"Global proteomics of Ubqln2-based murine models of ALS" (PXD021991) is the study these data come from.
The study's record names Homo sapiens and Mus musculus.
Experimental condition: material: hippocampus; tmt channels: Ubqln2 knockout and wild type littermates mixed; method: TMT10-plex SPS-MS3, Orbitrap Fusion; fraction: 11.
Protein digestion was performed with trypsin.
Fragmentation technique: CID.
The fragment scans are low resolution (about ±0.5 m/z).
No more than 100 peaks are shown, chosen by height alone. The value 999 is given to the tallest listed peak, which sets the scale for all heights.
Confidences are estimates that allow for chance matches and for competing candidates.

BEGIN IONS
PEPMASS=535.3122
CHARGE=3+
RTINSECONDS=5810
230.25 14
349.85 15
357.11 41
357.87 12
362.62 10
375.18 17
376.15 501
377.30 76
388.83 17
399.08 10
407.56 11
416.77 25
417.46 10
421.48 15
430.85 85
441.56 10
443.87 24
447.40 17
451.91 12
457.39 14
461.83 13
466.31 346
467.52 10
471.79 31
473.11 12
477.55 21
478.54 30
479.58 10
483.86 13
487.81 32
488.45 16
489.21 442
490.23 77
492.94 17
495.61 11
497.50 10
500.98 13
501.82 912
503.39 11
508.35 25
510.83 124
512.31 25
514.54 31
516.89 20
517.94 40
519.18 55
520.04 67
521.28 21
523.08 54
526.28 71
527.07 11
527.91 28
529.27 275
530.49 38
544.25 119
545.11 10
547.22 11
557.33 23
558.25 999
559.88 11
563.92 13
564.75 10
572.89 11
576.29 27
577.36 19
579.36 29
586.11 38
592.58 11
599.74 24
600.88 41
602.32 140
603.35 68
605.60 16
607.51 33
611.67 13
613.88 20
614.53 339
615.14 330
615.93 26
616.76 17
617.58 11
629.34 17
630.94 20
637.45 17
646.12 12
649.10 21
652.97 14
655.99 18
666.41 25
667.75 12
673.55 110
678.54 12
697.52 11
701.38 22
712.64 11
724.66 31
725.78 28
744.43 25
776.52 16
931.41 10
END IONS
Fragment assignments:
376.15: y_1
377.30: y_1+i
430.85: b_6^2
466.31: b_7^2
489.21: y_2
490.23: y_2+i
501.82: b_8^2
529.27: precursor-H2O^3
558.25: b_9^2
602.32: y_3
603.35: y_3+i
614.53: b_10^2
673.55: y_4
744.43: y_5
Top hit: (tmt)-GSHSDFAAILK(tmt)
Assignment confidence: 0.99
Could also be: none found
Mass error: +0.8 ppm
Bond coverage: 5 of 10
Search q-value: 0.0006
Precursor neutral mass: 1602.915 Da